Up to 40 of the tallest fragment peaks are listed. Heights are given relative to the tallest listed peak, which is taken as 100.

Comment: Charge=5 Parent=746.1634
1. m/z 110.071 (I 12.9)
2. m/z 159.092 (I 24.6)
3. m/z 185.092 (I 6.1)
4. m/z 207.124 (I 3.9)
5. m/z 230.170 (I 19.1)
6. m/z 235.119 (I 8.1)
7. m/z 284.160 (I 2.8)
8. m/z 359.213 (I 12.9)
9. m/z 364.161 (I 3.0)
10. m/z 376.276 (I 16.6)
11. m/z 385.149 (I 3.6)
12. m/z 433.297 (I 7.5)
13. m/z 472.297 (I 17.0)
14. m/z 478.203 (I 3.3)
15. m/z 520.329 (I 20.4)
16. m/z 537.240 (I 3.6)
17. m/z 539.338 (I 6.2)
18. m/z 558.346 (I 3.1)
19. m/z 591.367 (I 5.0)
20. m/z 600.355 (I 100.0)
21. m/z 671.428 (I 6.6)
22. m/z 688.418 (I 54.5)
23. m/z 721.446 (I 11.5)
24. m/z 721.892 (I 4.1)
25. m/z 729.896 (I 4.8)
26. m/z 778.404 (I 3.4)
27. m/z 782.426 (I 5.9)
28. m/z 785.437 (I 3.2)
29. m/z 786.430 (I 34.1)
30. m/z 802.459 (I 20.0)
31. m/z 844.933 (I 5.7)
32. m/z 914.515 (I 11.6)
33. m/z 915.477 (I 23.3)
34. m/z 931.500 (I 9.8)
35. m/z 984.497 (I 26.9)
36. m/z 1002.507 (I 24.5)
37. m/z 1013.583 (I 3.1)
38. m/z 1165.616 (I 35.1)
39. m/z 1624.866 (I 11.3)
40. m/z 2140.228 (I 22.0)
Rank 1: (tmt)-EIQWESLTTSAAEGAHPS(ph)PLM(ox)PHENPASGK(tmt)
Estimated probability: 95%
Modified residues: a TMT 6/10/11-plex tag on the N-terminus, phosphorylation on S18, oxidation on M21 and a TMT 6/10/11-plex tag on K30
Chemical formula: C153[13C]8H251N40[15N]2O55PS
Monoisotopic mass: 3725.7802 Da
Explained intensity: 82%
Bond coverage: 14 of 29
Organism: Homo sapiens
Order taken from the database: L7-M21, P22-H23
Ion assignments:
ion	m/z
b3	600.355
y5	688.418
y9	1165.616
b4	786.430
b6-18	984.497
imm(W)	159.092
b6	1002.507
b5	915.477
y3	520.329
y6	802.459
tag ion	230.170
b2	472.297
y1	376.276
imm(H)	110.071
b1	359.213
y7	931.500
internal HP	235.119
y2	433.297
y14-98^2	844.933
y4	591.367
internal HP-28	207.124
internal PHEN	478.203
y6-17	785.437
internal PHE	364.161

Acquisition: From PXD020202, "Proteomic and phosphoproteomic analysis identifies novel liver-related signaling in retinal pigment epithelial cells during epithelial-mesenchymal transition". Species: Homo sapiens. Recorded for this sample: strain: hiPSC-derived retinal pigment epithelium (from IMR-90 fibroblast iPSCs); material: cells. For digestion, trypsin was used. Instrument = Q Exactive. Fragment m/z values are singly charged equivalents where a charge could be assigned, and as recorded otherwise.